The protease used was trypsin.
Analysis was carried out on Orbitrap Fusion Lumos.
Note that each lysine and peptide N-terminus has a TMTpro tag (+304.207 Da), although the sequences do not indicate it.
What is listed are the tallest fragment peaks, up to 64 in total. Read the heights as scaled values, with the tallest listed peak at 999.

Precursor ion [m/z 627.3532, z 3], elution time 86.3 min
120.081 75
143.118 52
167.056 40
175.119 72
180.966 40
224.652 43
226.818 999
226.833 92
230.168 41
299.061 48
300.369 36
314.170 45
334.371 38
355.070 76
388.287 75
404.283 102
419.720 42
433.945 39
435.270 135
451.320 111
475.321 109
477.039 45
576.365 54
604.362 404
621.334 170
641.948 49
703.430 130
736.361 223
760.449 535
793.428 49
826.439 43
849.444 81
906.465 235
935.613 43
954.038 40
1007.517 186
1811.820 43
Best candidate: VAEVGITGLN(deam)ADFLR
Match probability: 99%
Alternatives: none in contention
Chemical formula: C78[13C]7H139N19[15N]2O26 | Calculated mass: 1879.0376 Da | Precursor error: +0.1 ppm | Neutral mass: 1879.038 Da | Order not shown by the fragments: A11-D12, F13-L14
Annotated peaks:
120.081 75 F immonium
143.118 52 ?
167.056 40 ?
175.119 72 y1+
180.966 40 ?
224.652 43 ?
226.818 999 ?
226.833 92 ?
230.168 41 ?
299.061 48 ?
300.369 36 ?
314.170 45 ?
334.371 38 ?
355.070 76 ?
388.287 75 ?
404.283 102 b1+
419.720 42 ?
433.945 39 ?
435.270 135 y3+
451.320 111 ?
475.321 109 b2+
477.039 45 ?
576.365 54 a3+
604.362 404 b3+
621.334 170 y5+
641.948 49 ?
703.430 130 b4+
736.361 223 y6+
760.449 535 b5+
793.428 49 ?
826.439 43 ?
849.444 81 y7+
906.465 235 y8+
935.613 43 ?
954.038 40 ?
1007.517 186 y9+
1811.820 43 ?